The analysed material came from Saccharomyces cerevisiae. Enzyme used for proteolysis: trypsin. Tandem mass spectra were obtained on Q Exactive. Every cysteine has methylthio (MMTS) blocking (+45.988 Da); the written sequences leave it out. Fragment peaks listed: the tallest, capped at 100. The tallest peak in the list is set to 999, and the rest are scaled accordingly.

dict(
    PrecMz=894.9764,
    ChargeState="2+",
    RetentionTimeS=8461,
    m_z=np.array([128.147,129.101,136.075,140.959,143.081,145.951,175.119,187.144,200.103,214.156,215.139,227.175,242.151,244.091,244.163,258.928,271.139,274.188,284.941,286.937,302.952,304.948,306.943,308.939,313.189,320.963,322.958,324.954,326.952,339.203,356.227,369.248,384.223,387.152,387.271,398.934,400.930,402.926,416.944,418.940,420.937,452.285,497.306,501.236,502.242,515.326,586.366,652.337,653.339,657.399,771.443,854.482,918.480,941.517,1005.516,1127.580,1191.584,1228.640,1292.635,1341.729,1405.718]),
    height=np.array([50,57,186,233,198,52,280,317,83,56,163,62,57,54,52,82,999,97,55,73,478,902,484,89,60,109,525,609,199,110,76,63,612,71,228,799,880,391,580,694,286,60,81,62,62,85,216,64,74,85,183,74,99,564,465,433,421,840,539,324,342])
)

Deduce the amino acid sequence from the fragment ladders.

Taking the precursor at m/z 894.9764 with its charge of 2+, we get a neutral mass of 1787.938 Da.

y ions: C-terminus first, starting mass water plus a proton (19.018):
y1 175.119: +156.101 = R
y2 274.188: +99.069 = V
y3 387.271: +113.083 = L/I
y4 515.326: +128.055 = Q
y5 586.366: +71.040 = A
y6 657.399: +71.033 = A
y7 771.443: +114.044 = N
y8 918.480: +147.037 = M(+15.99)
y9 1005.516: +87.036 = S
y10 1191.584: +186.068 = W
y11 1292.635: +101.051 = T
y12 1405.718: +113.083 = L/I
End of the y ladder to MH+: 383.23 = residues not identified by this step

b-ion series, N-terminus onward, starting at 1.007 (a proton):
b2 143.081: +142.074 = perhaps A + A
b3 271.139: +128.058 = Q
b4 384.223: +113.084 = L/I
b5 497.306: +113.083 = L/I

Putting the steps together: (142.074 Da)QLLTWSM[Oxidation]NAAQLVR. This is not a full sequence. L = Leu or Ile.

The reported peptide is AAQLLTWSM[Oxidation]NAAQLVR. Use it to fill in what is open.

AA accounts for the 142.074 gap (calc. 142.074).
Peptide mass: 1787.935 Da (calculated).

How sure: near certain
Interpreted peaks:
m/z 175.119: y1
m/z 274.188: y2
m/z 387.271: y3
m/z 515.326: y4
m/z 586.366: y5
m/z 657.399: y6
m/z 771.443: y7
m/z 918.480: y8
m/z 1005.516: y9
m/z 1191.584: y10
m/z 1292.635: y11
m/z 1405.718: y12
m/z 143.081: b2
m/z 271.139: b3
m/z 384.223: b4
m/z 497.306: b5
m/z 854.482: y8-CH4SO
m/z 941.517: y9-CH4SO
m/z 1228.640: y11-CH4SO
m/z 1341.729: y12-CH4SO
m/z 356.227: a4